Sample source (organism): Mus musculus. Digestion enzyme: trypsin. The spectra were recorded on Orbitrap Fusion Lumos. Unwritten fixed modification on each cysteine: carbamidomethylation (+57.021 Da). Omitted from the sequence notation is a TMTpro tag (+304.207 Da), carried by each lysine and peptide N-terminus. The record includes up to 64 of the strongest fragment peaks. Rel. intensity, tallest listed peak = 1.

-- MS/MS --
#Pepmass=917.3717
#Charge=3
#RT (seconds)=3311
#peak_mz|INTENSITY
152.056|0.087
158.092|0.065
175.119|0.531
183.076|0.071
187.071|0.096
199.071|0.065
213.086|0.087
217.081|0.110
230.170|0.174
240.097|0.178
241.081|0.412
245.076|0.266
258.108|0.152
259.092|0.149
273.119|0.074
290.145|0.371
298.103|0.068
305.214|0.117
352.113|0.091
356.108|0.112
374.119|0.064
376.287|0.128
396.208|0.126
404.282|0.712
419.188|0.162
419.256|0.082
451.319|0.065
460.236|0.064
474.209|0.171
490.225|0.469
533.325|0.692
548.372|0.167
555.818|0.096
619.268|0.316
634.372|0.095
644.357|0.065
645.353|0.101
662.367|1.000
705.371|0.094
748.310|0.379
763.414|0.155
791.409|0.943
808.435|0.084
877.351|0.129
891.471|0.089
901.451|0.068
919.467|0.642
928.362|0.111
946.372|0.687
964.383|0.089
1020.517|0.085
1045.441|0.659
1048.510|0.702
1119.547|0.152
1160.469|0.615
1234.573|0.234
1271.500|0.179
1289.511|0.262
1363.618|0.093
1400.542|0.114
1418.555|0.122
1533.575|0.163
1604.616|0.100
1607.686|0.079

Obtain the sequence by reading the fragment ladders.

Given a precursor m/z of 917.3717 and a charge of 3+, the neutral mass equals 2749.093 Da.

Reading the y ions from the C-terminus, with water plus a proton (19.018) as the start:
y1 175.119: +156.101 = R
y2 290.145: +115.026 = D
y3 419.188: +129.043 = E
y4 490.225: +71.037 = A
y5 619.268: +129.043 = E
y6 748.310: +129.042 = E
y7 877.351: +129.041 = E
End of the y ladder to MH+: 1872.75 = an unread stretch

Stepping through the b ions from the N-terminus, beginning from a proton (1.007):
b1 404.282: +403.275 = V with the terminal +304.21
b2 533.325: +129.043 = E
b3 662.367: +129.042 = E
b4 791.409: +129.042 = E
b5 919.467: +128.058 = Q
b6 1048.510: +129.043 = E
b7 1119.547: +71.037 = A
b8 1234.573: +115.026 = D
b9 1363.618: +129.045 = E
b11 1607.686: +244.068 = perhaps D + E (order unknown)

The complement of y 877.351 lies 266.07 from b 1607.686: an unread stretch

Reading, N- to C-terminus: VEEEQEADE<gap 244.068><gap 266.07>EEEAEDR (unresolved stretches are given as masses).

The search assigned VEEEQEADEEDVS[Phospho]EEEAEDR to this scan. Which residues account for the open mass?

244.068 = ED (calculated 244.070)
266.07 = VS[Phospho] (calculated 266.067)
Total: 2749.094 Da calculated, 2749.093 Da from the precursor.

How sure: 99%
Identified fragments: 158.092 y1-NH3; 175.119 y1; 187.071 int(AD); 217.081 int(DE-CO); 240.097 int(EQ-H2O); 241.081 int(EE-H2O); 245.076 int(DE); 258.108 int(EQ); 259.092 int(EE); 273.119 y2-NH3; 290.145 y2; 305.214 cleaved tag; 356.108 int(DEE-H2O); 374.119 int(DEE); 376.287 a1; 404.282 b1; 419.188 y3; 490.225 y4; 533.325 b2; 619.268 y5; 634.372 a3; 644.357 b3-H2O; 662.367 b3; 748.310 y6; 763.414 a4; 791.409 b4; 877.351 y7; 891.471 a5; 901.451 b5-H2O; 919.467 b5; 946.372 y8-H3PO4; 1020.517 a6; 1045.441 y9-H3PO4; 1048.510 b6; 1119.547 b7; 1160.469 y10-H3PO4; 1234.573 b8; 1289.511 y11-H3PO4; 1363.618 b9; 1418.555 y12-H3PO4; 1533.575 y13-H3PO4; 1604.616 y14-H3PO4; 1607.686 b11